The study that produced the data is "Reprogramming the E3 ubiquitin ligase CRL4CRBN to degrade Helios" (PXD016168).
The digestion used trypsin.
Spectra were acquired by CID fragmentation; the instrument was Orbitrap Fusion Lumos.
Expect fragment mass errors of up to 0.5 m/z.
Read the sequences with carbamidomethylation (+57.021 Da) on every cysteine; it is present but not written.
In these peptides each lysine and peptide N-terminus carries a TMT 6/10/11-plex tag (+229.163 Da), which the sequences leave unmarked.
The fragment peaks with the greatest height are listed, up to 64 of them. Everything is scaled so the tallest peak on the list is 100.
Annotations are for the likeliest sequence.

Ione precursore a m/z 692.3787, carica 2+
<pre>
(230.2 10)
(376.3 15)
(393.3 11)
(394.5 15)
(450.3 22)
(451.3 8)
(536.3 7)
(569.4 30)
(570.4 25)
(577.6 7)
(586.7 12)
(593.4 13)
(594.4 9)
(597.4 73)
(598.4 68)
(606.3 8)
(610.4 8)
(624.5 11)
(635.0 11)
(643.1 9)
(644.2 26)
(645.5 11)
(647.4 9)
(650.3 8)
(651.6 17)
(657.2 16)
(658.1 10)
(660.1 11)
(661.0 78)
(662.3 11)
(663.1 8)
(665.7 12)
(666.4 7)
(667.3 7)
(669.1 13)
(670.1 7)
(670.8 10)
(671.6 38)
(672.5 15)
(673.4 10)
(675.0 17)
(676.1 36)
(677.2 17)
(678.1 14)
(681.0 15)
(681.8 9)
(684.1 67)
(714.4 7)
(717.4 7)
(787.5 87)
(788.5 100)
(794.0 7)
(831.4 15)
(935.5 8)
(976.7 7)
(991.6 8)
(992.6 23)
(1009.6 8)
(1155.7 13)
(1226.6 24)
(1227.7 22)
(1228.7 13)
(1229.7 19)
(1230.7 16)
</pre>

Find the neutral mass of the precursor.
The neutral mass is 1382.743 Da, from (m/z − 1.00728) × 2.

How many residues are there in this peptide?
A total of 8 residues.

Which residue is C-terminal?
K, lysine.

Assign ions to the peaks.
{"y5": 787.5, "b3": 597.4, "a3": 569.4, "b2": 450.3, "y1": 376.3, "y5^2+": 394.5, "y3": 593.4, "b1": 393.3, "b2 isotope": 451.3, "y7": 991.6, "a4": 666.4, "y2": 536.3}

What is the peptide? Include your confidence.
YGFPPGCK - almost certain

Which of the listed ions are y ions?
y1, y2, y3, y5 and y7.

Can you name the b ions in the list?
b1, b2 and b3.